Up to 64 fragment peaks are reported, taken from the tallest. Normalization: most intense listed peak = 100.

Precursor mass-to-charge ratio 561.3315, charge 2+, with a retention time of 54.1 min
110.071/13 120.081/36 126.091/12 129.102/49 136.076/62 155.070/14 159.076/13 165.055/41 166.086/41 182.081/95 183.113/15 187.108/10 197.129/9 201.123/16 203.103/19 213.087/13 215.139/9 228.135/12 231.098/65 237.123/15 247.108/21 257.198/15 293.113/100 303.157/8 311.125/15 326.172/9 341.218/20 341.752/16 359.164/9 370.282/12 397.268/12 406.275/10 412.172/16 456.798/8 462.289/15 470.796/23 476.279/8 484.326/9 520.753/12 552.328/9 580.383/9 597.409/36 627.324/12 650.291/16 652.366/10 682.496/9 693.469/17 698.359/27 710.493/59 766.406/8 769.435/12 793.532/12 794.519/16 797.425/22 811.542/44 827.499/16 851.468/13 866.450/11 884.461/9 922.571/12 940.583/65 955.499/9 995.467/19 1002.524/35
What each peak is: 136.076 (imm Y), 182.081 (y1), 197.129 (internal LT-H2O), 203.103 (internal TE-CO), 213.087 (internal TE-H2O), 215.139 (internal LT), 228.135 (internal LN), 231.098 (internal TE), 257.198 (b2), 293.113 (y2-H2O), 311.125 (y2), 341.218 (internal LNL), 370.282 (b3), 397.268 (b7-H2O 2+), 406.275 (b7 2+), 412.172 (y3), 470.796 (b8 2+), 484.326 (b4), 552.328 (parent-H2O 2+), 580.383 (b5-NH3), 597.409 (b5), 682.496 (a6), 693.469 (b6-NH3), 710.493 (b6), 793.532 (b7-H2O), 794.519 (b7-NH3), 811.542 (b7), 922.571 (b8-H2O), 940.583 (b8)
Interpretation: KKLNLLTEY 0.99
Mass error: -0.7 ppm
Explained intensity: 57%
Bond coverage: 7 of 8
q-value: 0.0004
Protein match: LIM domain kinase 2 (LIMK2, P53671)
Residues: 399-407
Protein's organism: Homo sapiens

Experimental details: Source organism: Homo sapiens. Sample conditions: extract: HLA-I bound peptides (immunoprecipitation). The peptides were analyzed without enzymatic digestion. Mass spectrometer Orbitrap Fusion Lumos, fragmentation HCD.